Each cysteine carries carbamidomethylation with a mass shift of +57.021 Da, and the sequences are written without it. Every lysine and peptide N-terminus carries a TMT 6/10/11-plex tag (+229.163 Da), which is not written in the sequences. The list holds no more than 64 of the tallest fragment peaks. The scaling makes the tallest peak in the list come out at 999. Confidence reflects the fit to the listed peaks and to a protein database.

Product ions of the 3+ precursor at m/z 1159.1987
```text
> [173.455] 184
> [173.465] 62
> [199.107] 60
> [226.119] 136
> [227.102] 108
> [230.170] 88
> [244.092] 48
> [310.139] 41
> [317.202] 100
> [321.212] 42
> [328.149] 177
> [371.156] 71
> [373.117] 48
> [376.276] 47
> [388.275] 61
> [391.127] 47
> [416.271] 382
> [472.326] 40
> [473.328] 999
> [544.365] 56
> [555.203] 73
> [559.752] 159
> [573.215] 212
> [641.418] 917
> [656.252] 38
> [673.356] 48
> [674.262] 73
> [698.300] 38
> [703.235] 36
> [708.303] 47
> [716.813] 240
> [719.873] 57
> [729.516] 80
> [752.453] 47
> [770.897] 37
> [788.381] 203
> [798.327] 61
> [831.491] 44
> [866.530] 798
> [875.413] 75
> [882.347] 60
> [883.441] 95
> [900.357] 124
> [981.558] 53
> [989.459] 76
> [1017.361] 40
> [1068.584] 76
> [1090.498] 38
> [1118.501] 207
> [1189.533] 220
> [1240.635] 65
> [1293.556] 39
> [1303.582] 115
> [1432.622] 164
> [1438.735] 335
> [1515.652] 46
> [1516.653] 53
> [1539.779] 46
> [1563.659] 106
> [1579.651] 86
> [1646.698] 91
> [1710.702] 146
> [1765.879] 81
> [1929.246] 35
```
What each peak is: 376.276 -> y1 | 473.328 -> y2 | 544.365 -> y3 | 641.418 -> y4 | 321.212 -> y4++ | 866.530 -> y6 | 981.558 -> y7 | 1068.584 -> y8 | 1240.635 -> y10 | 1438.735 -> y12 | 719.873 -> y12++ | 1539.779 -> y13 | 1765.879 -> y15 | 883.441 -> y15++ | 317.202 -> b1 | 416.271 -> b2 | 673.356 -> b4 | 788.381 -> b5 | 875.413 -> b6 | 989.459 -> b7 | 1118.501 -> b8 | 1189.533 -> b9 | 1303.582 -> b10 | 1432.622 -> b11 | 1563.659 -> b12 | 1710.702 -> b13 | 752.453 -> y5-NH3 | 1646.698 -> b13-CH4SO | 388.275 -> a2 | 1090.498 -> a8 | 199.107 -> int TP | 226.119 -> int PQ | 227.102 -> int PE | 244.092 -> int NE | 310.139 -> int PET-H2O | 328.149 -> int PET | 371.156 -> int PTGD | 373.117 -> int PCD | 573.215 -> int PTGDSD | 703.235 -> int PCDSNE | 230.170 -> whole tag
Peptide: SVPCDSNEANEMM(+15.99)PETPTGDSDPQPAPK (60%); SVPCDSNEANEM(+15.99)MPETPTGDSDPQPAPK (35%)
Organism: Homo sapiens

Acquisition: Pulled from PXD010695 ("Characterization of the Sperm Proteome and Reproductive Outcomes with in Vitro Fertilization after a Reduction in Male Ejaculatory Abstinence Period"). Sampled organism(s): Homo sapiens. Conditions of this sample: material: sperm from semen; clinical group: normal. The digest was prepared with trypsin. Tandem mass spectra were obtained on Orbitrap Fusion by means of HCD fragmentation.